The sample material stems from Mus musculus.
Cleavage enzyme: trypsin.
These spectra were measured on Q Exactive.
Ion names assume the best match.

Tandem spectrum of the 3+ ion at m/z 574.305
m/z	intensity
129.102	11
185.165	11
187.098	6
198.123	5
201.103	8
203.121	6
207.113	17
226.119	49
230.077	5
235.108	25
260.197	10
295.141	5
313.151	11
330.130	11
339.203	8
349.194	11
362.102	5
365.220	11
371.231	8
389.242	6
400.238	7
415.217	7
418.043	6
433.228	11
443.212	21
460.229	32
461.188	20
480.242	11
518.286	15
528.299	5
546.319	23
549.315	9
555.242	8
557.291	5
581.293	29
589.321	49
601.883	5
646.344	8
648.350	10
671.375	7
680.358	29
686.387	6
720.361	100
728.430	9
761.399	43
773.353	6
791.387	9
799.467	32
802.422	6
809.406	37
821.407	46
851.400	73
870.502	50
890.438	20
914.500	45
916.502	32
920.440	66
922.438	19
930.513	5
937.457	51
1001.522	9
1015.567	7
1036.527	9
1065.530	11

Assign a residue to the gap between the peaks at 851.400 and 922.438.
The gap comes to 71.038. The residue that fits is alanine (A), residue mass 71.037.

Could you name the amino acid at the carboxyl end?
K (lysine).

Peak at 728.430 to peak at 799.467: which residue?
The step is 71.037; alanine (A) has residue mass 71.037 and matches it.

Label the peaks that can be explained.
260.20 -> y_2, 389.24 -> y_3, 518.29 -> y_4, 589.32 -> y_5, 720.36 -> y_6, 851.40 -> y_7, 922.44 -> y_8, 728.43 -> b_7, 799.47 -> b_8, 400.24 -> b_8++, 870.50 -> b_9, 129.10 -> y_1-H2O, 371.23 -> y_3-H2O, 330.13 -> internal-AEE, 443.21 -> internal-AEEL

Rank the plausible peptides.
AKKAITDAAMMAEELK 99%

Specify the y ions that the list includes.
y2, y3, y4, y5, y6, y7 and y8.

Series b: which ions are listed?
b7, b8 and b9.

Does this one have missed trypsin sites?
2 found, after K2 and K3.